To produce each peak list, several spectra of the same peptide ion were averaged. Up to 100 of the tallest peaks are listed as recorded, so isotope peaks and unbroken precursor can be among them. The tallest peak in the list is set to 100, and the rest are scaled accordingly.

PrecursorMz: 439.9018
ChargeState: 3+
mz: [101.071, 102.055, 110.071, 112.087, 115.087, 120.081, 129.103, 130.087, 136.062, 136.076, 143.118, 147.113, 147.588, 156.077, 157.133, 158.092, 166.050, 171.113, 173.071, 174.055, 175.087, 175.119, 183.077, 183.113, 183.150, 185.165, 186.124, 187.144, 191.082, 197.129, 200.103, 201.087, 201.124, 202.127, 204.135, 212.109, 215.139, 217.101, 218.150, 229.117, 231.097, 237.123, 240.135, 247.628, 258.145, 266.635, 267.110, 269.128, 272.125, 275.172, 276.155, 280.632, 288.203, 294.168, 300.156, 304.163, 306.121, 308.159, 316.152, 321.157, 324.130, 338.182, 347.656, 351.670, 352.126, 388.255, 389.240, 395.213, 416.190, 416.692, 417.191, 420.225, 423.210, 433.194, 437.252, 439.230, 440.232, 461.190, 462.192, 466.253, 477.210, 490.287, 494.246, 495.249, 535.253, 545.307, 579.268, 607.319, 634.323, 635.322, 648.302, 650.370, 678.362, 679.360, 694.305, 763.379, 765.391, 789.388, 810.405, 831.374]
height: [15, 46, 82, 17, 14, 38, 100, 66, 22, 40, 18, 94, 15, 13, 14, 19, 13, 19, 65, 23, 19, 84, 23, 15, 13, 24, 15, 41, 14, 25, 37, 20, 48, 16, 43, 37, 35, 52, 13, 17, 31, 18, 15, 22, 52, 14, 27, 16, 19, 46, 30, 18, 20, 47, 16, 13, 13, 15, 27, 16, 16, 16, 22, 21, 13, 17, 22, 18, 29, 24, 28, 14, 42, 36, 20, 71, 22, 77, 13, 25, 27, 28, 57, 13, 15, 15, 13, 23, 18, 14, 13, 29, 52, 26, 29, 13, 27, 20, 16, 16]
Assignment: HEGHVAAEVIAGK, probability 0.99
Mods: none | Calculated monoisotopic mass: 1316.6837 Da | Explained intensity: 34% | Protein match: Dihydrolipoyl dehydrogenase (lpdA, P0A9P0) | Protein positions: 326-338 | Order not shown by the fragments: H1-E2
Interpreted peaks:
ion	m/z
y1	147.11
y2	204.14
y3	275.17
y4	388.26
b2	267.11
b3	324.13
b4	461.19
b4^2	231.10
b5^2	280.63
b6^2	316.15
b7^2	351.67
b8	831.37
b8^2	416.19
y1-H2O	129.10
y1-NH3	130.09
y2-H2O	186.12
y3-NH3	258.15
b3-H2O	306.12
a4	433.19
internal AAE	272.13
internal AEV	300.16
immonium E	102.06
immonium H	110.07
b8^2 13C	416.69
b4 13C	462.19

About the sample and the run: The biological material was derived from Escherichia coli. Fragmentation method: HCD.